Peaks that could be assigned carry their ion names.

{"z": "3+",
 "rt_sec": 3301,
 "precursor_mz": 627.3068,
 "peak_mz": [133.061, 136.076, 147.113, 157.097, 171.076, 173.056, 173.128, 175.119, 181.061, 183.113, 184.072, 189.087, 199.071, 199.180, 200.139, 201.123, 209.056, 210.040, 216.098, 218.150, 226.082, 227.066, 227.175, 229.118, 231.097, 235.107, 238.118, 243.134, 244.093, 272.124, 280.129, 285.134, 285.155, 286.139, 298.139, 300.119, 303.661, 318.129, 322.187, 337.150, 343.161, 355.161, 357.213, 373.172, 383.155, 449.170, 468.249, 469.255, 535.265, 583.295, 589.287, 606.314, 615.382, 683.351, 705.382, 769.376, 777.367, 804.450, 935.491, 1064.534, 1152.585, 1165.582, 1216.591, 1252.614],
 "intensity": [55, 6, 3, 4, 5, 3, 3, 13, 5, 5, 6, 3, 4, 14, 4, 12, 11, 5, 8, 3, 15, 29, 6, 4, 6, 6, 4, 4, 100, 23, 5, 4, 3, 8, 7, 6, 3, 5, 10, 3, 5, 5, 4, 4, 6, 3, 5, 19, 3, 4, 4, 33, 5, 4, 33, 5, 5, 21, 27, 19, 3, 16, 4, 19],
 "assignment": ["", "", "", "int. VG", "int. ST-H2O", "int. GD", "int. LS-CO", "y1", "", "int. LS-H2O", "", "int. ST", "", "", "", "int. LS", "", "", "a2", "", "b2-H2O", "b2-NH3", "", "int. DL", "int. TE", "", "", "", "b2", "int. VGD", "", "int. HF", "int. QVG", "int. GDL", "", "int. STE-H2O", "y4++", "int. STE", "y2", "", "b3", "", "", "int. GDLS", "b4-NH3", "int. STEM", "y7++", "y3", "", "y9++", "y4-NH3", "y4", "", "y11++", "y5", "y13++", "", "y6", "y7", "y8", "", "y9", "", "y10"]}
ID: DQVGDLSTEMVVHFFR [99%]
PTMs: none; Chemical formula: C83H126N22O26S; Calculated mass: 1878.8934 Da; Precursor error: +2.7 ppm; Protein match: Histidine biosynthesis bifunctional protein HisB (hisB, B6EJ90); Position in protein: 290-305; Taxon: Aliivibrio salmonicida; Neutral mass: 1878.899 Da; Order not shown by the fragments: D1-Q2, G4-D5

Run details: Taxonomy: Aliivibrio salmonicida LFI1238. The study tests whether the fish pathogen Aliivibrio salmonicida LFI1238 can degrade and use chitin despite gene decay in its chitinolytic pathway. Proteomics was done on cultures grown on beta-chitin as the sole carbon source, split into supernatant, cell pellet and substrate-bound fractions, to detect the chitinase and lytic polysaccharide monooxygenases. The sample: strain: LFI1238; medium: minimal medium with 1% beta-chitin as sole carbon source; time: mid-exponential phase. Digestion: trypsin. Mass spectrometer: Q Exactive. Fragmentation method: HCD.